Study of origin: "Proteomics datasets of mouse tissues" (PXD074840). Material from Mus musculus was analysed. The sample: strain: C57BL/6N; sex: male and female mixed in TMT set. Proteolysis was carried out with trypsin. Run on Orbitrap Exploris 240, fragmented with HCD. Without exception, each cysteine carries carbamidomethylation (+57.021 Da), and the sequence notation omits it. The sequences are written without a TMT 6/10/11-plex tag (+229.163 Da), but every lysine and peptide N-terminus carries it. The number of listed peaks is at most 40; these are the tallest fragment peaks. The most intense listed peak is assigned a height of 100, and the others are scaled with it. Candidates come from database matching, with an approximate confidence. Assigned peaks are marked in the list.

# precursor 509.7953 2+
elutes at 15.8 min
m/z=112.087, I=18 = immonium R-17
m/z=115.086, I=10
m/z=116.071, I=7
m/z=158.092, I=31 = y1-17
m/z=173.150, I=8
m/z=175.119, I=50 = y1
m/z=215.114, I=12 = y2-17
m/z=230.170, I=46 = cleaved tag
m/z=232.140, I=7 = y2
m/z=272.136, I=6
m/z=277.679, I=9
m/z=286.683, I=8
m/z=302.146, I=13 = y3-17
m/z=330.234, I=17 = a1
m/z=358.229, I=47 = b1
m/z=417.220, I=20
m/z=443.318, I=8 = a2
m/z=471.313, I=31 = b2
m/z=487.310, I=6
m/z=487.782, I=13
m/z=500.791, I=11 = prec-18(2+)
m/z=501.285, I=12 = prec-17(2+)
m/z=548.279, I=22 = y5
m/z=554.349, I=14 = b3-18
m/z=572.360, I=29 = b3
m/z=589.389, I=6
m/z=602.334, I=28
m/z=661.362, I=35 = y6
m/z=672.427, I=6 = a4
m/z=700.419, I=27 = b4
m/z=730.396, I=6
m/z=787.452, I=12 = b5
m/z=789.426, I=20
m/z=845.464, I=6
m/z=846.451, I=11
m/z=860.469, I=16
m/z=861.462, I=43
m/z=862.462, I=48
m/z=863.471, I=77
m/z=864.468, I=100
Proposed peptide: QITQSGR
Estimated probability: 0.99
Other possibilities: none
Modifications: only the fixed ones
Molecular formula: C39[13C]4H76N13[15N]O14
Bonds covered: 6 of 6
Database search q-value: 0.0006
From protein: Peroxisomal coenzyme A diphosphatase NUDT7 (Nudt7, Q99P30)
Organism: Mus musculus
Residues whose order the peaks leave open: none